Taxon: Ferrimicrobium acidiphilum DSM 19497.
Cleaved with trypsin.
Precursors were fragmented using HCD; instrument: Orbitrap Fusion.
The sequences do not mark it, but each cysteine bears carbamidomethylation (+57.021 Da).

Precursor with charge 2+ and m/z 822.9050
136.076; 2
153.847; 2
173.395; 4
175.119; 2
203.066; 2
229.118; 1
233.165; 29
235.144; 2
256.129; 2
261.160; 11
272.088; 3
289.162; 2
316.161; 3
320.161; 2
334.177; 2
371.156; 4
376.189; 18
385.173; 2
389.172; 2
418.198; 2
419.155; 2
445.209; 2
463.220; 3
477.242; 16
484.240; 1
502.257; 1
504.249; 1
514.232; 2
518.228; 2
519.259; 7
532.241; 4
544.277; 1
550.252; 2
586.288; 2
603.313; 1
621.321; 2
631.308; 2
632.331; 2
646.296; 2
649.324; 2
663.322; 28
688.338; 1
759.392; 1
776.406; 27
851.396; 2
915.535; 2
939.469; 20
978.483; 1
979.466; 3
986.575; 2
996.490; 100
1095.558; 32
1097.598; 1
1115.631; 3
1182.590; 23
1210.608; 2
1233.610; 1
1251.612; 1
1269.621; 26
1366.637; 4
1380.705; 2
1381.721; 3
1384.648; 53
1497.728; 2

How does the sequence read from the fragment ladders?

Precursor record: m/z 822.9050 | charge 2+ | neutral mass 1643.795 Da.

Stepping through the y ions from the C-terminus, beginning from water plus a proton (19.018):
y1 175.119: +156.101 = R
y2 289.162: +114.043 = N
y4 477.242: +188.080 = a gap (could be G + M, or S + T, in either order)
y5 663.322: +186.080 = W
y6 776.406: +113.084 = L/I
y7 939.469: +163.063 = Y
y8 996.490: +57.021 = G
y9 1095.558: +99.068 = V
y10 1182.590: +87.032 = S
y12 1384.648: +202.058 = a gap (could be A + M, or D + S, in either order)
y13 1497.728: +113.080 = L/I
Subtract the last y ion from the whole peptide (MH+): 147.07 = F

b ladder (N-terminus first), start = proton (1.007):
b2 261.160: +260.153 = a gap (could be F + L/I, in either order)
b3 376.189: +115.029 = D
b4 463.220: +87.031 = S
b5 550.252: +87.032 = S
b6 649.324: +99.072 = V
b(n) 1269.621: +620.297 = residues left unassigned
From the final b ion to the full peptide (MH+, water subtracted): 357.17 = residues left unassigned

The complement of y 477.242 lies 101.05 from b 1269.621: T
The complement of y 289.162 lies 87.03 from b 1269.621: S

Peptide match FLDSSVGYLWTSNR; calc. mass 1643.794 Da. The ladders do not distinguish L from I.

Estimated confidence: 0.99
Ion assignments:
ion	m/z
imm(Y)	136.076
y1	175.119
int DS	203.066
int LD	229.118
a2	233.165
b2	261.160
y2	289.162
int VGY	320.161
int GYL	334.177
b3	376.189
b4-18	445.209
b4	463.220
y4	477.242
b5-18	532.241
b5	550.252
a6	621.321
b6-18	631.308
y5-17	646.296
b6	649.324
y5	663.322
b7-18	688.338
y6	776.406
b8-18	851.396
y7	939.469
y8-18	978.483
y8-17	979.466
y8	996.490
y9	1095.558
y10	1182.590
b11-18	1251.612
b11	1269.621
y12-18	1366.637
y12	1384.648
y13	1497.728